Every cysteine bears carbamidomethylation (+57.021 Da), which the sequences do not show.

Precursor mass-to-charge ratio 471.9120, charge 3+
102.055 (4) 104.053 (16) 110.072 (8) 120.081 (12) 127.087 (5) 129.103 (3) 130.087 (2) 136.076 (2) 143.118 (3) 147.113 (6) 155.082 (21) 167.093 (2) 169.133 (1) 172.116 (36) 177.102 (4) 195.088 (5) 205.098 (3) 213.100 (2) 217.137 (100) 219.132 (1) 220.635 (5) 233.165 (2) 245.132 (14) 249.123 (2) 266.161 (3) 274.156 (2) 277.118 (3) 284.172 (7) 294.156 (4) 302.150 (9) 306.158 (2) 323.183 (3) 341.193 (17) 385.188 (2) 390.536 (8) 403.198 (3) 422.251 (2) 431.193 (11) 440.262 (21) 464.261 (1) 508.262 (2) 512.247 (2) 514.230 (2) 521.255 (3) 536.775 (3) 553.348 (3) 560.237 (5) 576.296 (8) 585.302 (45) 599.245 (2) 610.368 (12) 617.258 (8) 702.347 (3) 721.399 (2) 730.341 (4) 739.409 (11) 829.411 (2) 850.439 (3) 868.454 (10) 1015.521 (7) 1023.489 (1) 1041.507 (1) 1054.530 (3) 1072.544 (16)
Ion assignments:
  102.06 immonium E
  104.05 immonium M
  110.07 immonium H
  120.08 immonium F
  127.09 int. PG-CO
  129.10 y1-H2O+
  130.09 y1-NH3+
  147.11 y1+
  155.08 int. PG
  167.09 int. GH-CO
  177.10 int. GF-CO
  195.09 int. GH
  205.10 int. GF
  217.14 a2+
  220.64 y4++
  245.13 b2+
  249.12 int. FE-CO
  266.16 y2-H2O+
  277.12 int. FE
  284.17 y2+
  294.16 int. VGH
  302.15 int. PGF
  323.18 y3-H2O+
  341.19 y3+
  390.54 y11+++
  422.25 y4-H2O+
  431.19 int. PGFE
  440.26 y4+
  508.26 y9++
  536.78 y10++
  553.35 y5+
  560.24 int. PGFEE
  576.30 y11-H2O++
  585.30 y11++
  610.37 y6+
  617.26 int. PGFEEG
  721.40 y7-H2O+
  739.41 y7+
  850.44 y8-H2O+
  868.45 y8+
  1015.52 y9+
  1054.53 y10-H2O+
  1072.54 y10+
Potential peptides:
1. MIPGFEEGIVGHK: 99%
Explained intensity: 85%; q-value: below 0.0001; Species: Photorhabdus laumondii; Neutral mass: 1412.714 Da; Residues the ladder does not order: M1-I2

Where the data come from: The biological source of the sample is Photorhabdus laumondii. The digesting enzyme was trypsin. Mass spectrometer used: Q Exactive.